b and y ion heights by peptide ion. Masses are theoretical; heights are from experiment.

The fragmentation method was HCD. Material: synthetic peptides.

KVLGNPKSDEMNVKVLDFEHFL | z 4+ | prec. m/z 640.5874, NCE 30
132.102 54 y1+
228.171 35 b2+
279.170 91 y2+
341.255 19 b3+
369.237 9 b7++
398.276 6 b4+
416.229 62 y3+
416.233 62 y10+++
470.267 10 b9++
512.319 22 b5+
534.788 14 b10++
545.272 8 y4+
547.299 40 b15+++
574.311 21 y9++
600.308 12 b11++
609.372 15 b6+
623.336 25 b17+++
657.330 50 b12++
672.359 11 b18+++
680.867 7 y11++
683.343 15 y17+++
692.340 36 y5+
706.864 54 b13++
715.373 54 b19+++
740.365 34 y19+++
746.387 22 y12++
761.060 17 b20+++
770.911 13 b14++
778.060 100 y20+++
807.367 49 y6+
810.908 12 y13++
811.082 58 y21+++
820.445 12 b15++
876.987 9 b16++
911.938 49 y15++
920.451 71 y7+
1019.520 60 y8+
1072.556 17 b19++
1147.615 26 y9+
1412.720 8 b13+

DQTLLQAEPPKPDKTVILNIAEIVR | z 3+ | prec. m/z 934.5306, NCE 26
175.119 4 y1+
244.093 23 b2+
274.187 1 y2+
345.140 26 b3+
387.271 3 y3+
458.225 20 b4+
516.314 3 y4+
520.827 1 y9++
571.309 15 b5+
587.351 12 y5+
684.932 3 y12++
699.367 5 b6+
700.435 5 y6+
770.404 9 b7+
790.972 7 y14++
814.478 18 y7+
831.938 3 b15++
855.020 2 y15++
899.447 11 b8+
903.546 4 y16++
927.562 19 y8+
938.015 1 b17++
952.072 100 y17++
994.557 1 b18++
1016.594 10 y18++
1040.646 17 y9+
1051.578 1 b19++
1052.112 28 y19++
1108.120 16 b20++
1116.141 29 y20++
1139.715 6 y10+
1143.639 1 b21++
1172.684 28 y21++
1229.226 8 y22++
1240.762 5 y11+
1279.749 9 y23++
1368.857 2 y12+
1433.727 1 b13+
1483.884 1 y13+
1561.822 1 b14+
1580.937 5 y14+
1806.085 1 y16+
1903.137 1 y17+

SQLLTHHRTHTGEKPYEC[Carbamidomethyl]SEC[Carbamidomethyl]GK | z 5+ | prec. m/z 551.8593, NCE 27
147.113 2 y1+
204.134 3 y2+
216.098 100 b2+
329.182 9 b3+
364.165 8 y3+
370.639 3 y6++
493.208 5 y4+
565.218 9 y9++
580.240 16 y5+
646.953 8 y16+++
692.639 29 y17+++
722.298 8 y12++
738.325 9 y18+++
740.270 14 y6+
772.008 15 y19+++
809.702 7 y20+++
1129.429 4 y9+

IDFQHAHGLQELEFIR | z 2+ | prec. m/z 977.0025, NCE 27
175.119 17 y1+
229.118 3 b2+
376.187 5 b3+
435.271 10 y3+
504.245 5 b4+
564.314 9 y4+
621.336 4 y10++
641.304 22 b5+
656.854 5 y11++
677.398 10 y5+
712.341 43 b6+
725.383 48 y12++
759.870 6 b13++
789.413 11 y13++
806.441 8 y6+
849.400 29 b7+
862.947 100 y14++
906.422 5 b8+
920.460 11 y15++
934.499 12 y7+
1019.506 8 b9+
1047.583 8 y8+
1104.605 52 y9+
1147.564 5 b10+
1241.664 71 y10+
1276.607 5 b11+
1312.701 45 y11+
1389.691 5 b12+
1449.760 17 y12+
1518.734 8 b13+
1778.886 5 b15+

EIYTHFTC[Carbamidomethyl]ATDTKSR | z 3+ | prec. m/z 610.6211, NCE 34
175.119 19 y1+
243.134 22 b2+
246.150 43 y4++
262.151 30 y2+
303.664 7 y5++
354.188 22 y6++
389.706 5 y7++
390.246 33 y3+
469.722 16 y8++
491.294 100 y4+
520.245 19 y9++
593.780 25 y10++
606.321 81 y5+
662.309 86 y11++
707.368 94 y6+
712.833 27 y12++
778.405 51 y7+
791.372 6 b6+
794.365 45 y13++
938.436 30 y8+
1039.484 67 y9+
1186.552 67 y10+

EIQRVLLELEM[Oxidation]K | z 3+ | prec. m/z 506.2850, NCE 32
147.113 11 y1+
243.134 34 b2+
264.150 4 b4++
268.641 5 y4++
294.148 66 y2+
313.685 7 b5++
370.227 4 b6++
389.704 6 y6++
423.191 30 y3+
426.769 1 b7++
491.290 1 b8++
527.294 16 b4+
536.275 75 y4+
573.831 19 y9++
626.362 36 b5+
637.860 56 y10++
665.317 92 y5+
739.446 44 b6+
778.401 100 y6+
852.530 12 b7+
891.486 10 y7+
981.573 19 b8+
990.554 1 y8+

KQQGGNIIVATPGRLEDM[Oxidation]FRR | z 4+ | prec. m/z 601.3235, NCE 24
175.119 16 y1+
257.161 4 b2+
313.166 12 y4++
363.698 13 b7++
370.679 8 y5++
420.240 13 b8++
465.238 7 y11+++
505.293 5 b10++
521.940 17 y13+++
559.635 15 y14+++
569.793 8 y8++
593.323 8 b17+++
597.330 100 y15+++
613.305 16 b6+
646.830 27 y10++
673.358 19 y18+++
697.354 15 y11++
716.044 24 y19+++
726.389 40 b7+
732.872 46 y12++
758.731 27 y20+++
782.407 62 y13++
831.968 7 b16++
838.949 15 y14++
839.473 20 b8+
889.481 8 b17++
1009.534 7 y18++

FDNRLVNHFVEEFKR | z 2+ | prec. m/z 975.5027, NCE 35
175.119 31 y1+
263.103 1 b2+
303.214 3 y2+
377.146 1 b3+
450.282 10 y3+
498.754 4 b8++
533.247 5 b4+
546.285 1 y8++
572.288 4 b9++
579.325 8 y4+
603.307 1 y9++
621.823 3 b10++
646.331 1 b5+
686.344 4 b11++
708.367 4 y5+
709.383 2 y11++
745.399 2 b6+
750.865 5 b12++
787.434 2 y12++
807.436 5 y6+
824.399 2 b13++
844.455 100 y13++
859.442 4 b7+
888.447 2 b14++
901.968 1 y14++
954.504 9 y7+
996.501 3 b8+
1091.563 6 y8+
1143.569 1 b9+
1205.606 10 y9+
1242.638 2 b10+
1304.675 6 y10+
1371.680 4 b11+
1417.759 6 y11+
1500.723 3 b12+
1775.886 5 b14+

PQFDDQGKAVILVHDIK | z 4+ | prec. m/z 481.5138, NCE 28
147.113 31 y1+
226.119 46 b2+
256.645 20 y4++
260.197 100 y2+
306.179 13 y5++
362.721 9 y6++
373.187 8 b3+
375.224 16 y3+
398.252 2 y11+++
419.263 9 y7++
440.938 8 y12+++
458.712 2 b8++
479.280 3 y13+++
488.214 13 b4+
494.230 22 b9++
504.316 8 y9++
512.283 70 y4+
516.944 7 b14+++
517.623 11 y14+++
543.764 45 b10++
555.286 85 b15+++
566.646 19 y15+++
596.874 8 y11++
600.306 30 b11++
603.241 25 b5+
609.332 2 y16+++
611.351 55 y5+
656.848 12 b12++
660.904 2 y12++
706.383 5 b13++
718.417 9 y13++
724.435 38 y6+
731.299 9 b6+
775.930 18 y14++
788.321 3 b7+
837.519 17 y7+
849.465 2 y15++
916.416 3 b8+
936.588 6 y8+
1007.625 6 y9+
1086.521 5 b10+
1199.605 2 b11+

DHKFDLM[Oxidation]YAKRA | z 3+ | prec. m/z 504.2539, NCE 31
246.156 17 y2+
253.093 89 b2+
374.251 25 y3+
378.197 21 y6++
434.739 15 y7++
445.288 64 y4+
492.253 11 y8++
565.787 37 y9++
608.352 100 y5+
629.834 31 y10++
643.283 17 b5+

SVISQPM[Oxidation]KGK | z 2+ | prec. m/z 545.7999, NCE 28
147.113 11 y1+
187.108 79 b2+
204.134 9 y2+
300.192 28 b3+
332.229 7 y3+
352.692 2 y6++
387.224 11 b4+
396.208 17 y7++
444.236 6 b8++
452.750 78 y8++
479.265 4 y4+
502.284 8 y9++
515.282 3 b5+
576.317 96 y5+
704.376 11 y6+
759.371 2 b7+
791.408 100 y7+
887.466 5 b8+
904.492 61 y8+
944.487 3 b9+

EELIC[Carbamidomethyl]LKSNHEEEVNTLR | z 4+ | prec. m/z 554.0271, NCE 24
175.119 3 y1+
195.129 2 y3++
252.150 2 y4++
259.092 4 b2+
288.203 7 y2+
301.685 1 y5++
389.251 17 y3+
451.887 1 b11+++
485.261 9 b4+
485.911 2 y12+++
495.249 1 y8++
503.294 28 y4+
523.606 5 y13+++
570.938 16 b14+++
576.949 100 y14+++
602.362 4 y5+
612.806 1 b10++
614.644 88 y15+++
652.339 82 y16+++
664.315 5 y11++
677.327 4 b11++
680.330 1 b17+++
695.353 5 y17+++
728.363 3 y12++
731.405 3 y6+
784.905 2 y13++
860.447 5 y7+
864.920 6 y14++